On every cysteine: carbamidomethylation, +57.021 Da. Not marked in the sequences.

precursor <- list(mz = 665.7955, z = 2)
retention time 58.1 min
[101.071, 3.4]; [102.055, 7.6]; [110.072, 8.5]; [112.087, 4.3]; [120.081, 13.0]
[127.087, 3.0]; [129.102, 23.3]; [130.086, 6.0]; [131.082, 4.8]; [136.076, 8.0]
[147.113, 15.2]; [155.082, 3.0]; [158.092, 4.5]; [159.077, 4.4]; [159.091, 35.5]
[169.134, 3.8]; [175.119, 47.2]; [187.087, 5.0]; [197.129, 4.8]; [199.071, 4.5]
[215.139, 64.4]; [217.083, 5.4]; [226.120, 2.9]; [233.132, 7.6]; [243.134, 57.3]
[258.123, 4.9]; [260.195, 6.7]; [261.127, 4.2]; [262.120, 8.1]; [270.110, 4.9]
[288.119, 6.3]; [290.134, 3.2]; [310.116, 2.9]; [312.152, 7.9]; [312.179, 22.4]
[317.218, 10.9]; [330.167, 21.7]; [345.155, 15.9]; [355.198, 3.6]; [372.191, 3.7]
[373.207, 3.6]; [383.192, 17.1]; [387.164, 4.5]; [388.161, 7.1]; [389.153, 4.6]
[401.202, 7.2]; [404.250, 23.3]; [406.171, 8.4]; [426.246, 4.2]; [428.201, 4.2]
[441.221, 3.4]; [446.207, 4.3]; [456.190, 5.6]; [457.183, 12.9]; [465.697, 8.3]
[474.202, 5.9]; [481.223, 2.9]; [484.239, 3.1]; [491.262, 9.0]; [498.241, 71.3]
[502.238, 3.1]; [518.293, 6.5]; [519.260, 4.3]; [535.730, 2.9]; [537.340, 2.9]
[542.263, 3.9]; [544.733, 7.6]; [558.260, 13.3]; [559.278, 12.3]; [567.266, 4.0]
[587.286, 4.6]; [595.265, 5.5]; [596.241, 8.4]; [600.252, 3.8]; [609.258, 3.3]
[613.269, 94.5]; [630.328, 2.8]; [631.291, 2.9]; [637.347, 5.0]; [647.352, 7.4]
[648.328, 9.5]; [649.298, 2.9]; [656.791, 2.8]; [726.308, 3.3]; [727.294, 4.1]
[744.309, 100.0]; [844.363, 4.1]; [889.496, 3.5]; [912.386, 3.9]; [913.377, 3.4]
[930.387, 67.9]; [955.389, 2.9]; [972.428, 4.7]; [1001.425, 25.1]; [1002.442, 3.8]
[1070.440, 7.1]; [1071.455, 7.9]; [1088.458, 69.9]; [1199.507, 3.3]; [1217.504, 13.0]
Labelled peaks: 175.119 -> y1 +R, 312.179 -> y2 +H, 441.221 -> y3 +E, 498.241 -> y4 +G, 613.269 -> y5 +N(+0.98), 744.309 -> y6 +M, 930.387 -> y7 +W, 465.697 -> y7 2+, 1001.425 -> y8 +A, 1088.458 -> y9 +S, 544.733 -> y9 2+, 1217.504 -> y10 +E, 609.258 -> y10 2+, 243.134 -> b2 +IE, 330.167 -> b3 +S, 401.202 -> b4 +A, 587.286 -> b5 +W, 158.092 -> y1-NH3, 595.265 -> y5-H2O, 596.241 -> y5-NH3, 912.386 -> y7-H2O, 457.183 -> y7-NH3 2+, 1070.440 -> y9-H2O, 535.730 -> y9-H2O 2+, 600.252 -> y10-H2O 2+, 312.152 -> b3-H2O, 383.192 -> b4-H2O, 215.139 -> a2, 373.207 -> a4, 656.791 -> precursor-H2O 2+, 131.082 -> internal-SA-CO, 159.077 -> internal-SA, 199.071 -> internal-ES-H2O, 217.083 -> internal-ES, 258.123 -> internal-AW, 270.110 -> internal-ESA-H2O, 288.119 -> internal-ESA, 345.155 -> internal-SAW, 474.202 -> internal-ESAW, 102.055 -> imm. E, 110.072 -> imm. H, 112.087 -> imm. R-NH3, 159.091 -> imm. W
Rank 1: IESAWMN(+0.98)GEHR
ID confidence: 99%
Mods: deamidation on N7 | Mass error: -0.6 ppm | Bonds covered: 10 of 10 | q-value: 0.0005 | Order not shown by the fragments: none

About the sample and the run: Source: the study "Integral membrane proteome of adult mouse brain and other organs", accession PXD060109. Sample species: Mus musculus. Experimental condition: genotype: wild type; material: kidney; extract: integral membrane fraction (carbonate-extracted); time: adult. Peptides were produced with trypsin as the protease.